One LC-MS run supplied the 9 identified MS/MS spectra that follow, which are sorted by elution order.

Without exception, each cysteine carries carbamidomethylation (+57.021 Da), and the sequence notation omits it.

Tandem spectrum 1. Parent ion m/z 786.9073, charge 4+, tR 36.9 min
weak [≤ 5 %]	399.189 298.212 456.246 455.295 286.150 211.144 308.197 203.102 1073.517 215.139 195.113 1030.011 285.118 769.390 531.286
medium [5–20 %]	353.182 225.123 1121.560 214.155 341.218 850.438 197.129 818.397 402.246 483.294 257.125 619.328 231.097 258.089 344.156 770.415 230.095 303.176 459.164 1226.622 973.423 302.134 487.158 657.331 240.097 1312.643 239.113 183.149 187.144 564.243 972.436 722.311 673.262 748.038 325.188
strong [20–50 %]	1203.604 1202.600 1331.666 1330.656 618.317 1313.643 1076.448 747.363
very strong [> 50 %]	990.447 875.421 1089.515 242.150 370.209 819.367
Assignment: TEAPVPPPLPSPQQEQQHQQRPPTATAGR picked at isotope +1 (prob. 0.90)
Modified residues: none | Explained intensity: 9% | Bond coverage: 8 of 28 | Taxon: Leishmania mexicana | Measured neutral mass: 3143.600 Da (M+1 peak)
Labelled peaks: 203.102 a2; 231.097 b2; 286.150 y3-NH3; 302.134 b3; 303.176 y3; 399.189 b4; 748.038 y20+++; 770.415 y8; 850.438 y23+++; 1121.560 y20++; 1226.622 y22++

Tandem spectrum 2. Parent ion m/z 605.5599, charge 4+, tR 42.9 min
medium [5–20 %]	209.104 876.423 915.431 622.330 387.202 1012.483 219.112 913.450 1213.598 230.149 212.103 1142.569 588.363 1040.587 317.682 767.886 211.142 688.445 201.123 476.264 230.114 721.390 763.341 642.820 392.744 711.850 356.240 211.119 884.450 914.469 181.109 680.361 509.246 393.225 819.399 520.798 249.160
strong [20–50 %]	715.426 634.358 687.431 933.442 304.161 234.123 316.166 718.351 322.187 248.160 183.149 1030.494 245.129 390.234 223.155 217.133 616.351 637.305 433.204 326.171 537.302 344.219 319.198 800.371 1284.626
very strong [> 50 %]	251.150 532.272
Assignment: ARKPYVPIDTCSPGGTWVEER picked at isotope +1 (prob. 0.90)
Modified residues: only the fixed ones | Explained intensity: 37% | Bond coverage: 12 of 20 | Taxon: Leishmania mexicana | Measured neutral mass: 2418.210 Da (M+1 peak)
Labelled peaks: 211.119 b2-NH3; 212.103 internal PGG; 304.161 y2; 326.171 internal PID; 356.240 b3; 387.202 internal TWV; 433.204 y3; 520.798 b9++; 532.272 y4; 588.363 a5; 616.351 b5; 642.820 b11-NH3++; 687.431 a6; 715.426 b6; 718.351 y5; 819.399 y6; 876.423 y7; 915.431 y8-H2O; 933.442 y8; 1012.483 y9-H2O; 1030.494 y9; 1040.587 b9
Another precursor seems to contribute: LHAATQLYHRDLDYSPFAATK (4+, m/z 605.31): 248.160 y2; 251.150 b2; 319.198 y3; 322.187 b3; 390.234 y4; 393.225 b4; 537.302 y5; 622.330 b6; 634.358 y6; 721.390 y7; 884.450 y8

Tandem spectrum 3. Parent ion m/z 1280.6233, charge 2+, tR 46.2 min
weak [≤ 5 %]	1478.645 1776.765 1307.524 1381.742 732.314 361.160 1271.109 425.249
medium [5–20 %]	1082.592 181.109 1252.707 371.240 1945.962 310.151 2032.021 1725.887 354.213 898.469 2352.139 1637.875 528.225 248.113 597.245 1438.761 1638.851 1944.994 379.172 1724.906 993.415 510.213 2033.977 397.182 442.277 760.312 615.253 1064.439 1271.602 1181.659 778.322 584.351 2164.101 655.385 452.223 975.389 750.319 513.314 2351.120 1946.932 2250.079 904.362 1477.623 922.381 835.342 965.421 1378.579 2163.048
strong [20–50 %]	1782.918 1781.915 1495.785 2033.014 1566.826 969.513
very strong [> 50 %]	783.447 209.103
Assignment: HATSMSYGSAAGGEAVIADGAAAAAPVR picked at isotope +1 (prob. 0.99)
Modified residues: none | Explained intensity: 88% | Bond coverage: 23 of 27 | Taxon: Leishmania mexicana | Measured neutral mass: 2559.232 Da (M+1 peak)
Labelled peaks: 181.109 a2; 209.103 b2; 310.151 b3; 354.213 y3-NH3; 371.240 y3; 379.172 b4-H2O; 397.182 b4; 425.249 y4-NH3; 442.277 y4; 510.213 b5-H2O; 513.314 y5; 528.225 b5; 584.351 y6; 597.245 b6-H2O; 615.253 b6; 655.385 y7; 750.319 a7; 760.312 b7-H2O; 778.322 b7; 783.447 y9; 835.342 b8; 898.469 y10; 904.362 b9-H2O; 922.381 b9; 969.513 y11; 975.389 b10-H2O; 993.415 b10; 1064.439 b11; 1082.592 y12; 1181.659 y13; 1252.707 y14; 1271.109 p-H2O++; 1271.602 p-NH3++; 1307.524 b14; 1378.579 b15; 1381.742 y15; 1438.761 y16; 1477.623 b16; 1495.785 y17; 1566.826 y18; 1637.875 y19; 1724.906 y20; 1776.765 b19; 1781.915 y21; 1782.918 y21 iso1; 1944.994 y22; 2032.021 y23; 2033.014 y23 iso1; 2163.048 y24; 2250.079 y25; 2351.120 y26; 2352.139 y26 iso1

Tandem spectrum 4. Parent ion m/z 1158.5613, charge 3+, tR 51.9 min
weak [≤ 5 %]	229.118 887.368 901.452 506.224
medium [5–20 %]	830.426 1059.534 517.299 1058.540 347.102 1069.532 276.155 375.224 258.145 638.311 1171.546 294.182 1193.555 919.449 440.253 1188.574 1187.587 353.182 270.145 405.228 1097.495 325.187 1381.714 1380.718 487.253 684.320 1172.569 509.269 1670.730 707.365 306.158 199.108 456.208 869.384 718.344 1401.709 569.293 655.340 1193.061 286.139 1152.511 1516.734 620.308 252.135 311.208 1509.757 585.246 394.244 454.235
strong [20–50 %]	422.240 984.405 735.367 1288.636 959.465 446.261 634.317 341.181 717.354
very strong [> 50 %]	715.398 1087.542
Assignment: KTDAAFTPSPAPPVQSECADITEVEDPTAAVEK picked at isotope +2 (prob. 0.85); else KTDAAFTPSPAPPVQ[Deamidated]SECADITEVEDPTAAVEK picked at isotope +1 (prob. 0.15)
Deamidation and a 13C precursor both add about 1 Da.
Modified residues: only the fixed ones | Explained intensity: 78% | Bond coverage: 18 of 32 | Taxon: Leishmania mexicana | Measured neutral mass: 3472.662 Da (M+2 peak)
Labelled peaks, taking the likeliest candidate: 199.108 internal TP; 229.118 internal DI; 252.135 internal PTA-H2O; 258.145 y2-H2O; 270.145 internal PTA; 276.155 y2; 286.139 internal TPS; 294.182 internal PPV; 325.187 internal PVQ; 341.181 internal PTAA; 347.102 internal CAD; 353.182 internal PSPA; 375.224 y3; 422.240 internal PPVQ; 440.253 internal PTAAV; 446.261 y4; 487.253 b5; 509.269 internal PPVQS; 517.299 y5; 569.293 internal PTAAVE; 634.317 b6; 638.311 internal PPVQSE; 715.398 y7; 717.354 b7-H2O; 718.344 b7-NH3; 735.367 b7; 830.426 y8; 919.449 b9; 959.465 y9; 1058.540 y10; 1059.534 y10 iso1; 1069.532 b11-H2O; 1087.542 b11; 1187.587 y11; 1193.061 y22++; 1193.555 y22++ iso1; 1288.636 y12; 1380.718 b14; 1381.714 b14 iso1; 1401.709 y13; 1516.734 y14

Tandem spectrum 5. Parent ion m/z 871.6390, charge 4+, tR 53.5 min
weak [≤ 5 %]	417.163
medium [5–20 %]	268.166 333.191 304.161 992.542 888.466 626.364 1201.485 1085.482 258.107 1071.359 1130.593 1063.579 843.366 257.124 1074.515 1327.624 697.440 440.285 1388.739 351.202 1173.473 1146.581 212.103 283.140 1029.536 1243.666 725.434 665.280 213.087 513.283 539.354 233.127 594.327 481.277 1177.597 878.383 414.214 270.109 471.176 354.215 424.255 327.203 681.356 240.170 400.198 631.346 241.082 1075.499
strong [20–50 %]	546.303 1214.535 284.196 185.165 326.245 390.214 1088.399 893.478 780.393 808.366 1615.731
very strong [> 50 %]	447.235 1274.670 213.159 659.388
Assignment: QQHYEDDDGIQEAAPGLPDEEAADHALTDGFK picked at isotope +1 (prob. 0.90)
Modified residues: none | Explained intensity: 16% | Bond coverage: 8 of 31 | Taxon: Leishmania mexicana | Measured neutral mass: 3482.527 Da (M+1 peak)
Labelled peaks: 257.124 b2; 333.191 y3-H2O; 351.202 y3; 665.280 b11++; 808.366 y15++; 888.466 y8; 1071.359 b9-NH3; 1074.515 y10; 1088.399 b9; 1201.485 b10; 1615.731 y15

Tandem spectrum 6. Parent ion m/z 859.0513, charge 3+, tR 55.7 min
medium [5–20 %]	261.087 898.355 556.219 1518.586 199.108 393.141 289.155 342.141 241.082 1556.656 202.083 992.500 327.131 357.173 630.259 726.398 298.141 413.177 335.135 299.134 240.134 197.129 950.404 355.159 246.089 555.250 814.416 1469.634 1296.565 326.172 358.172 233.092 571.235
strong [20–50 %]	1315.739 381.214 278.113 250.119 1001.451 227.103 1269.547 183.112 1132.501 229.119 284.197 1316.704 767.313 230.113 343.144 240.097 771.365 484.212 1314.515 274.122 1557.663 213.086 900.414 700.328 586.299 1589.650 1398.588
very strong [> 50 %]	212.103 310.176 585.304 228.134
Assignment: GLINYDPNMSAEHMTEADGFAYK picked at isotope +1 (prob. 0.90); else GLINYDPN[Deamidated]MSAEHMTEADGFAYK (prob. 0.10)
Deamidation and a 13C precursor both add about 1 Da.
Modified residues: none | Explained intensity: 35% | Bond coverage: 13 of 22 | Taxon: Leishmania mexicana | Measured neutral mass: 2574.132 Da (M+1 peak)
Labelled peaks, taking the likeliest candidate: 284.197 b3; 310.176 y2; 327.131 internal DPN; 343.144 internal PNM; 381.214 y3; 393.141 internal NYD; 585.304 y5; 630.259 internal PNMSAE; 700.328 y6; 771.365 y7; 900.414 y8; 1001.451 y9; 1132.501 y10; 1269.547 y11; 1398.588 y12; 1469.634 y13; 1556.656 y14; 1557.663 y14 iso1

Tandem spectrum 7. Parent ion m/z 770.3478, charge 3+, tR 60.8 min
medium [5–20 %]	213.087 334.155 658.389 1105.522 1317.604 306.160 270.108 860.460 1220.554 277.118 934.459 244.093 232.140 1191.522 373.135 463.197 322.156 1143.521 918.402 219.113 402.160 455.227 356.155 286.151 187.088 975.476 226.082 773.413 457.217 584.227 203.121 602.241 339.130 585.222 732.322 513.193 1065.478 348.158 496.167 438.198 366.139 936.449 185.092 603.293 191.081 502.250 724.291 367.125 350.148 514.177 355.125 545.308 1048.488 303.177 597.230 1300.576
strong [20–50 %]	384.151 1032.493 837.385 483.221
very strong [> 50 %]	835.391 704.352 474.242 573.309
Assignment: SANEEAFELPDGNVMMVGNQR picked at isotope +1 (prob. 0.99)
Modified residues: none | Explained intensity: 62% | Bond coverage: 11 of 20 | Taxon: Leishmania mexicana | Measured neutral mass: 2308.022 Da (M+1 peak)
Labelled peaks: 185.092 internal PD-CO; 213.087 internal PD; 219.113 internal AF; 226.082 internal NE-H2O; 244.093 internal NE; 270.108 internal PDG; 277.118 internal FE; 286.151 y2-NH3; 303.177 y2; 348.158 internal EAF; 355.125 internal NEE-H2O; 373.135 internal NEE; 384.151 b4-H2O; 402.160 b4; 457.217 y4-NH3; 474.242 y4; 483.221 internal PDGNV; 513.193 b5-H2O; 514.177 b5-NH3; 573.309 y5; 584.227 b6-H2O; 602.241 b6; 704.352 y6; 835.391 y7; 934.459 y8; 1105.522 y10; 1220.554 y11; 1300.576 y12-NH3; 1317.604 y12

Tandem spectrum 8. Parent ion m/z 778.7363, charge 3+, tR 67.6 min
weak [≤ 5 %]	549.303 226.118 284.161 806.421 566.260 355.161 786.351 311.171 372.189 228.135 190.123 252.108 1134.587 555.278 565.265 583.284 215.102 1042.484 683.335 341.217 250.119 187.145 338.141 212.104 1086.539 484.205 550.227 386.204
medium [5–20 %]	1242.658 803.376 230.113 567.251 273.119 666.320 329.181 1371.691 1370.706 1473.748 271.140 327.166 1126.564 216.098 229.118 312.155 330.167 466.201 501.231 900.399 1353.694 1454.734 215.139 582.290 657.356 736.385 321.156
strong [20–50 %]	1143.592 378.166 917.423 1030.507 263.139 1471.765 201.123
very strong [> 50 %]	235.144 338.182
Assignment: YVDLTNGVTQVLINHVNDYR picked at isotope +1 (prob. 0.90); else YVDLTN[Deamidated]GVTQVLINHVNDYR (prob. 0.05)
Deamidation and a 13C precursor both add about 1 Da.
Modified residues: none | Explained intensity: 88% | Bond coverage: 12 of 19 | Taxon: Leishmania mexicana | Measured neutral mass: 2333.187 Da (M+1 peak)
Labelled peaks, taking the likeliest candidate: 187.145 internal LT-CO; 201.123 internal VT; 212.104 internal TQ-H2O; 215.102 internal VD; 215.139 internal LT; 216.098 internal TN; 228.135 internal QV; 229.118 internal DL; 230.113 internal TQ; 235.144 a2; 252.108 internal NH; 263.139 b2; 271.140 internal NGV; 273.119 internal TNG; 311.171 internal LTN-H2O; 312.155 internal DLT-H2O; 321.156 y2-NH3; 329.181 internal LTN; 330.167 internal DLT; 338.182 y2; 341.217 internal QVL; 372.189 internal TNGV; 378.166 b3; 386.204 internal LTNG; 466.201 internal HVND; 550.227 y4-NH3; 567.251 y4; 666.320 y5; 736.385 y12++; 786.351 y6-NH3; 803.376 y6; 900.399 y7-NH3; 917.423 y7; 1030.507 y8; 1126.564 y9-NH3; 1143.592 y9; 1242.658 y10; 1353.694 y11-NH3; 1370.706 y11; 1454.734 y12-NH3; 1471.765 y12

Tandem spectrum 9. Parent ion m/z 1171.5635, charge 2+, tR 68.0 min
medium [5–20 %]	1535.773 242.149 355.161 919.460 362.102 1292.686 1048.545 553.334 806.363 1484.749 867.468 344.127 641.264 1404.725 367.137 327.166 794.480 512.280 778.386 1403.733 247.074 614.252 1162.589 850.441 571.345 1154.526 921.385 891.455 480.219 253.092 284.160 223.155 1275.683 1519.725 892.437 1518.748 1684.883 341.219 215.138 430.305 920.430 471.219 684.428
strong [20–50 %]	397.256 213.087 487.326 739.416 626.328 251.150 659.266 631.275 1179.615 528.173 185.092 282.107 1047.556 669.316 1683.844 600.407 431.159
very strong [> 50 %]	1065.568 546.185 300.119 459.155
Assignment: SPDMDIFDQLNPTQLNDHLK picked at isotope +1 (prob. 0.99)
Modified residues: none | Explained intensity: 79% | Bond coverage: 14 of 19 | Taxon: Leishmania mexicana | Measured neutral mass: 2341.112 Da (M+1 peak)
Labelled peaks: 185.092 b2; 213.087 internal PD; 223.155 internal HL-CO; 242.149 internal QL; 247.074 internal DM; 251.150 internal HL; 253.092 internal DH; 282.107 b3-H2O; 300.119 b3; 327.166 internal PTQ; 344.127 internal PDM; 362.102 internal DMD; 367.137 internal NDH; 397.256 y3; 431.159 b4; 459.155 internal PDMD; 471.219 internal DQLN; 480.219 internal LNDH; 512.280 y4; 528.173 b5-H2O; 546.185 b5; 626.328 y5; 631.275 a6; 641.264 b6-H2O; 659.266 b6; 669.316 internal PTQLND; 739.416 y6; 850.441 y7-NH3; 867.468 y7; 1047.556 y9-H2O; 1048.545 y9-NH3; 1065.568 y9; 1162.589 y10-NH3; 1179.615 y10; 1275.683 y11-NH3; 1292.686 y11; 1403.733 y12-NH3; 1404.725 y12-NH3 iso1; 1518.748 y13-NH3; 1535.773 y13

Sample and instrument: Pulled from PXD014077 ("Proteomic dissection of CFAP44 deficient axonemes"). The material is from Leishmania mexicana MHOM/GT/2001/U1103. Sample details: strain: MHOM/GT/2001/U1103 Cas9 T7; material: flagellar skeletons (axonemes) of promastigotes; genotype: parental (Cas9 T7); extract: detergent- and salt-insoluble flagellar skeleton fraction. Protease for the digest: trypsin. Run on Q Exactive, fragmented with HCD.